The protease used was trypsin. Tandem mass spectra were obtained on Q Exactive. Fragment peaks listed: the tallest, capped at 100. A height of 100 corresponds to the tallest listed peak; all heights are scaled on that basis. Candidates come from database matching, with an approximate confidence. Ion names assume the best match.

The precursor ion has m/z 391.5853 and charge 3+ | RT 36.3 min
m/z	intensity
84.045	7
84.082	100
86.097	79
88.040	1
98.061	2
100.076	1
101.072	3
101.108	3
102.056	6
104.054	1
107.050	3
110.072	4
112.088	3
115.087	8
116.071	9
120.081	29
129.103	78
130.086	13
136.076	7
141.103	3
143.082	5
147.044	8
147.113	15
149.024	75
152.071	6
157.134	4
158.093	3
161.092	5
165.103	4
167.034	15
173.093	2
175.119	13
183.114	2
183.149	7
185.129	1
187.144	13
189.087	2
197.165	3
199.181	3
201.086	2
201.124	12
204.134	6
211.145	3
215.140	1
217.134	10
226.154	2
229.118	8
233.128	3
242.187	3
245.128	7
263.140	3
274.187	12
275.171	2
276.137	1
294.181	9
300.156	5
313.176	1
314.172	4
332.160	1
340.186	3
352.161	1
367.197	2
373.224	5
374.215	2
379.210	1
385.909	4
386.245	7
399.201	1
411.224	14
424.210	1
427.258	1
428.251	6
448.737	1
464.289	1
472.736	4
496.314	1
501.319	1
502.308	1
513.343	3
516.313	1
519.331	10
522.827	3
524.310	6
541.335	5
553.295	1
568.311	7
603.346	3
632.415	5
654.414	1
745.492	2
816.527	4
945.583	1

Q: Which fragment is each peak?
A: y1 +K at 147.113, y2 +F at 294.181, y4 +KP at 519.331, y5 +I at 632.415, y6 +I at 745.492, y7 +A at 816.527, y8 +E at 945.583, y9^2 +V at 522.827, b4 at 428.251, b5 +I at 541.335, b6 +I at 654.414, y1-H2O at 129.103, y1-NH3 at 130.086, y3-H2O at 373.224, y4-H2O at 501.319, y4-NH3 at 502.308, y8-H2O^2 at 464.289, b2-NH3 at 211.145, b3-NH3 at 340.186, b4-NH3 at 411.224, b5-NH3 at 524.310, a1 at 101.108, a5 at 513.343, precursor-NH3^3 at 385.909, int(VEA) at 300.156, int(EAI) at 314.172, int(EAII) at 427.258, E-H2O immonium at 84.045, K-NH3 immonium at 84.082, L/I immonium at 86.097, E immonium at 102.056, F immonium at 120.081

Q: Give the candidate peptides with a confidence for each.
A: KVEAIIKPFK
Assignment confidence: 0.99
Runners-up: none close